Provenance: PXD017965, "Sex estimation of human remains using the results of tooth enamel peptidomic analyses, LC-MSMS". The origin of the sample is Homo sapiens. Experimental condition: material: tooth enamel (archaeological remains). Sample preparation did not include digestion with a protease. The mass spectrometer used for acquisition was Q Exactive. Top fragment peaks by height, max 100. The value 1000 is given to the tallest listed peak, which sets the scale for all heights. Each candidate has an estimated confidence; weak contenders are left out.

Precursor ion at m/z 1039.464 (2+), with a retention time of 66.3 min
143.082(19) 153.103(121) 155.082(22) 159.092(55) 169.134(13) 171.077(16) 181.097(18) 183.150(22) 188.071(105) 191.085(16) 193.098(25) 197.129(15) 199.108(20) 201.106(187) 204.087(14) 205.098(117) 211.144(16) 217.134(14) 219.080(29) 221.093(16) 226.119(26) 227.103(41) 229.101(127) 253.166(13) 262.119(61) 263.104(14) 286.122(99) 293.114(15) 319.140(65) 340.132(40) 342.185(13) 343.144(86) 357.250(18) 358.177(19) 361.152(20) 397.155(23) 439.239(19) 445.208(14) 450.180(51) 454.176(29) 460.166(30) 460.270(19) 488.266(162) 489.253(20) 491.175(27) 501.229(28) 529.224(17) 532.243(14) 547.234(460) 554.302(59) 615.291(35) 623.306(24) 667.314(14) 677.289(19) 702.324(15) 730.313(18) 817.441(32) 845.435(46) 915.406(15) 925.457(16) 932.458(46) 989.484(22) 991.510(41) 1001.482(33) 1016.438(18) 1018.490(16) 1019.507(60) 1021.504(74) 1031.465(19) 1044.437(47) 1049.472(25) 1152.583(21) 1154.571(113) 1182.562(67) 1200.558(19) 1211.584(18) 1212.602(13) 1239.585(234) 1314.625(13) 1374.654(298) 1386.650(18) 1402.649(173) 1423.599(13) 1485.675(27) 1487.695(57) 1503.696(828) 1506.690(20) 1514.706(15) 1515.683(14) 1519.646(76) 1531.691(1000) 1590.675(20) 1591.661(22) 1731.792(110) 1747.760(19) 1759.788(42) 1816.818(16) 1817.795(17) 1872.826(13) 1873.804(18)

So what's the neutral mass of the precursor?
The expression (m/z − 1.00728) × 2 evaluates to 2076.913 Da.

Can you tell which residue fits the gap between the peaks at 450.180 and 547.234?
Subtraction gives 97.054, which matches the residue mass of proline (P) (97.053).

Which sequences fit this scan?
1. SMIRPPYSSYGYEPMGGW: 0.99

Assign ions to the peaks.
mz,ion
159.092,imm W
191.085,a2
193.098,internal-YG-CO
199.108,internal-EP-CO
201.106,internal-PM-CO
205.098,y1
219.080,b2
221.093,internal-YG
227.103,internal-EP
229.101,internal-PM
262.119,y2
286.122,internal-PMG
293.114,internal-YE
319.140,y3
343.144,internal-PMGG
358.177,internal-PPY
445.208,internal-PPYS
450.180,y4
460.270,a4
488.266,b4
532.243,internal-PPYSS
547.234,y5
817.441,a7
845.435,b7
991.510,a9
1001.482,b9-H2O
1019.507,b9
1154.571,a10
1182.562,b10
1211.584,a11
1239.585,b11
1374.654,a12
1402.649,b12
1503.696,a13
1531.691,b13
1731.792,a15
1759.788,b15
1816.818,b16

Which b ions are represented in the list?
b2, b4, b7, b9, b10, b11, b12, b13, b15 and b16.

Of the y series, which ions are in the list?
y1, y2, y3, y4 and y5.

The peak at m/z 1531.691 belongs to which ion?
m/z 1531.691 is identified as b13, representing the first 13 residues (SMIRPPYSSYGYE), charge 1+.

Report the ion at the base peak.
m/z 1531.691 = b13; the first 13 residues (SMIRPPYSSYGYE), charge 1+.